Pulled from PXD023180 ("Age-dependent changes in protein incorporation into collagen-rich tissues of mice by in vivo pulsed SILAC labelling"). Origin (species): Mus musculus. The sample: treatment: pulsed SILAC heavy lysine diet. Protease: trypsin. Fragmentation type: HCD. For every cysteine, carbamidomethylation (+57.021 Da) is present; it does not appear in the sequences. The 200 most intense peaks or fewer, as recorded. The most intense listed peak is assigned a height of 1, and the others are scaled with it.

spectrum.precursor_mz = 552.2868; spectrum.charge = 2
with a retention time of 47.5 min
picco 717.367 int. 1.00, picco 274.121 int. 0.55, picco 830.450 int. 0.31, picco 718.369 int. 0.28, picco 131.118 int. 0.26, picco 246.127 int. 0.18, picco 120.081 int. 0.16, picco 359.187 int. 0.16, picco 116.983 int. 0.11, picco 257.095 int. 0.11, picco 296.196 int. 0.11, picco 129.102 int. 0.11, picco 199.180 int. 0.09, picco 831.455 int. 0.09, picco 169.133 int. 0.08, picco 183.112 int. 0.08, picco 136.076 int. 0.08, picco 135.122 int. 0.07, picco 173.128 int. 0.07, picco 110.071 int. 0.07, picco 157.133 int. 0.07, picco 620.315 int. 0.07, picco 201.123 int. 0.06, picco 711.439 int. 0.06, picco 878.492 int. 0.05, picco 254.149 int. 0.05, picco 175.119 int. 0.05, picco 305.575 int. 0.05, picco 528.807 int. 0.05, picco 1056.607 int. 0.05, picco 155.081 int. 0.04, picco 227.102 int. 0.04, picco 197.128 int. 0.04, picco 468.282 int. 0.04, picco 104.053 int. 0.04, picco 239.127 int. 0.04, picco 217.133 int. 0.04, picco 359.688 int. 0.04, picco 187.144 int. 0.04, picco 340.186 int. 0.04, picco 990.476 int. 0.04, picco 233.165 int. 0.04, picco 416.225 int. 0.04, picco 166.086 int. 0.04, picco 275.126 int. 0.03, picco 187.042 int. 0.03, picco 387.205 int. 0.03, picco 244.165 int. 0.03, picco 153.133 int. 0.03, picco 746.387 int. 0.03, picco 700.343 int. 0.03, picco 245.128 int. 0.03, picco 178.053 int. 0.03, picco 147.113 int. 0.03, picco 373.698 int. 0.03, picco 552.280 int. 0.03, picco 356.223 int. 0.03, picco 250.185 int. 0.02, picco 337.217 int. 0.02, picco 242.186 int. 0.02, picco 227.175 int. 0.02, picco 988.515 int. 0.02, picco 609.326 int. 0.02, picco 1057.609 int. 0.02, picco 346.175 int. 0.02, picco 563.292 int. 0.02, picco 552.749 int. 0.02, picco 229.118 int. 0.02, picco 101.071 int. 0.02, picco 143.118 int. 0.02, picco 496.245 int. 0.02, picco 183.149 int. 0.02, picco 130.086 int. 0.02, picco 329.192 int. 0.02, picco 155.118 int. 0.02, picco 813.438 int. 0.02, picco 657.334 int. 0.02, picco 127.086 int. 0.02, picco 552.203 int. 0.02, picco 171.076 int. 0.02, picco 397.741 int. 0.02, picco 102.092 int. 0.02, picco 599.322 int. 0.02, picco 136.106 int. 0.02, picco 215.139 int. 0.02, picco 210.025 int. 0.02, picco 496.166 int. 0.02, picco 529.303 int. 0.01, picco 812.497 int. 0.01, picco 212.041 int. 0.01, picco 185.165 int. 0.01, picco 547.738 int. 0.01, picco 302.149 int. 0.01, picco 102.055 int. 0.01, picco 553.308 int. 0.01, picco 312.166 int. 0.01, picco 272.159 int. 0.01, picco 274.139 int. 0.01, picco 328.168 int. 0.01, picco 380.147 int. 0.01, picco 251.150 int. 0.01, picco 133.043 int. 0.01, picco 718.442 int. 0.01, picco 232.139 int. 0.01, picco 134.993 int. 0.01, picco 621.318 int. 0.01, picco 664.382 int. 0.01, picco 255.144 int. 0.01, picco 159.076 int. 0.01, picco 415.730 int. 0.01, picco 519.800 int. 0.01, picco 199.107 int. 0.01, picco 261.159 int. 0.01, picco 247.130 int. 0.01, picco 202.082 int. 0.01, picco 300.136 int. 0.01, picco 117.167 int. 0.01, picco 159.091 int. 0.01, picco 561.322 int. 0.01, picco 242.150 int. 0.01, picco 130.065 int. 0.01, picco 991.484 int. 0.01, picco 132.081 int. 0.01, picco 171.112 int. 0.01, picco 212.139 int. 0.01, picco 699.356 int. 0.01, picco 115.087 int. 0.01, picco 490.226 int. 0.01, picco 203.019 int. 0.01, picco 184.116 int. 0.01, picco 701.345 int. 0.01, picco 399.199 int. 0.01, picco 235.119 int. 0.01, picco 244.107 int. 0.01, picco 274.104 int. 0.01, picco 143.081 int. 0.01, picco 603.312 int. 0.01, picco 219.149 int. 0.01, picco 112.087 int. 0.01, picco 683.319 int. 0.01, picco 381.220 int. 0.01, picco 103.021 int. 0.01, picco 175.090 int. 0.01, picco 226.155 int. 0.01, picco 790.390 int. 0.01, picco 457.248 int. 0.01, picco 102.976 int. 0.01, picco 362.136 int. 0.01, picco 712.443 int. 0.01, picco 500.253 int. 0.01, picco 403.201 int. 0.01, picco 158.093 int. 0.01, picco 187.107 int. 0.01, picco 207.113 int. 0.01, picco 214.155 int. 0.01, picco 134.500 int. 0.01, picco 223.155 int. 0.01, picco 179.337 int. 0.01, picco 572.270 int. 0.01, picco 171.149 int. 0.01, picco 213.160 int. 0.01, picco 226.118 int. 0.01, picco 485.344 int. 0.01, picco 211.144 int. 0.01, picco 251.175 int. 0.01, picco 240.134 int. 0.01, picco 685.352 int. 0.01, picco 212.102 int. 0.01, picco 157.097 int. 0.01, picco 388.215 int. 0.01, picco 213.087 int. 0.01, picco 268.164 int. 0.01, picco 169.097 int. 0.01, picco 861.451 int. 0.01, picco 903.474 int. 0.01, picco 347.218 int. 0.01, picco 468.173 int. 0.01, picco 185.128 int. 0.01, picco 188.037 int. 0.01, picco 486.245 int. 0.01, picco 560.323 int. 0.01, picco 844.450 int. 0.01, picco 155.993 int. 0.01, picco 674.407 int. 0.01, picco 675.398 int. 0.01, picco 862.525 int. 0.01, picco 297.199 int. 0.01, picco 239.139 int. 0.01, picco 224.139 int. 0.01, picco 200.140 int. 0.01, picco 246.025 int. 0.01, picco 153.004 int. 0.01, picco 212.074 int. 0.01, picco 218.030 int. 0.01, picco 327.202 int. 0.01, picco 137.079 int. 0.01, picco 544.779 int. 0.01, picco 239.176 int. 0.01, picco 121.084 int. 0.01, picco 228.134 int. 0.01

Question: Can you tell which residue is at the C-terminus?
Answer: Arginine, R.

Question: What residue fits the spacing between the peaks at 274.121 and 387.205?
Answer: A residue mass of 113.084, that of leucine or isoleucine (L/I), matches the observed gap of 113.084.

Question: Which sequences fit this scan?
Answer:
1. LCLPGFSGPR - firm

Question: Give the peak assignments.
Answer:
- 112.087: imm. R-NH3
- 120.081: imm. F
- 121.084: imm. F isotope
- 127.086: int. PG-CO
- 133.043: imm. C(cam)
- 155.081: int. PG
- 158.093: y1-NH3
- 175.119: y1
- 183.149: int. LP-CO
- 211.144: int. LP
- 246.127: a2
- 247.130: a2 isotope
- 255.144: y2-NH3
- 268.164: int. LPG
- 274.121: b2
- 275.126: b2 isotope
- 302.149: y6-NH3++
- 312.166: y3-NH3
- 329.192: y3
- 359.187: y7++
- 359.688: y7++ isotope
- 387.205: b3
- 399.199: y4-NH3
- 415.730: y8++
- 416.225: y4
- 563.292: y5
- 620.315: y6
- 621.318: y6 isotope
- 699.356: y7-H2O
- 700.343: y7-NH3
- 701.345: y7-NH3 isotope
- 717.367: y7
- 718.369: y7 isotope
- 830.450: y8
- 831.455: y8 isotope
- 990.476: y9
- 991.484: y9 isotope

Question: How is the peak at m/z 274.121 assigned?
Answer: Assignment for m/z 274.121: b2, i.e. the first 2 residues (LC), charge 1+.

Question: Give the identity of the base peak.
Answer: m/z 717.367, ion y7, the last 7 residues (PGFSGPR), charge 1+.

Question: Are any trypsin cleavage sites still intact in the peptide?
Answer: Zero.

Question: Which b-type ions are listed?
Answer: b2 and b3.